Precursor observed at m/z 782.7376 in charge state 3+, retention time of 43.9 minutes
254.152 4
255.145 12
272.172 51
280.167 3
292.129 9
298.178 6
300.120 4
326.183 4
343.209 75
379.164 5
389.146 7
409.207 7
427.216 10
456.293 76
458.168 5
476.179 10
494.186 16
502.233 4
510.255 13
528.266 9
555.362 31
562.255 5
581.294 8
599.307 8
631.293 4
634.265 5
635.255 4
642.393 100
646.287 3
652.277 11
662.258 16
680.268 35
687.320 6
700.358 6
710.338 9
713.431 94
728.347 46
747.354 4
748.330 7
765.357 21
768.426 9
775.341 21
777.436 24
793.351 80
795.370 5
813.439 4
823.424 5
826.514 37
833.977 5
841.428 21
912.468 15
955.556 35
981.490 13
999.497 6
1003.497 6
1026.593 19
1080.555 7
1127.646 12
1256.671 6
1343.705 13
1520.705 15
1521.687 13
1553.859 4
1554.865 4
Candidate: SGFSDWIPLSETAELASVLAPR (0.90)
Elemental formula: C106H164N26O34 | Theoretical neutral mass: 2345.1903 Da | Cleavages seen: 17 of 21 | Neutral mass: 2345.191 Da | Order not fixed by the main ion series: S1-F3, P8-L9, P21-R22
What each peak is:
ion	m/z
y(2)-NH3	255.145
y(2)	272.172
int PLS-H2O	280.167
b(3)	292.129
int PLS	298.178
y(3)-NH3	326.183
y(3)	343.209
b(4)	379.164
int SDW	389.146
int PLSE	427.216
y(4)	456.293
b(5)-H2O	476.179
b(5)	494.186
int SDWI	502.233
int PLSET	528.266
y(5)	555.362
int PLSETA	599.307
y(6)	642.393
a(6)	652.277
b(6)-H2O	662.258
b(6)	680.268
y(7)	713.431
a(7)	765.357
y(15)-H2O^2	768.426
b(7)-H2O	775.341
y(15)^2	777.436
b(7)	793.351
y(8)	826.514
y(16)^2	833.977
y(9)	955.556
b(9)	1003.497
y(10)	1026.593
y(11)	1127.646
y(12)	1256.671
y(13)	1343.705
b(14)	1520.705
y(15)	1553.859
y(15) M+1	1554.865

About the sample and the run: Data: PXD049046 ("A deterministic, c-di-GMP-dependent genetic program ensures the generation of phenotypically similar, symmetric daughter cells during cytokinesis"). Sample organism: Myxococcus xanthus. Conditions of this sample: material: cells; treatment: biotin 100 µM and cephalexin 35 µg/ml; time: 4 h; medium: 1% CTT liquid medium; extract: streptavidin enrichment of biotinylated proteins, on-bead tryptic digest. Protease: trypsin. Note that the data were acquired on Orbitrap Exploris 480 with HCD fragmentation.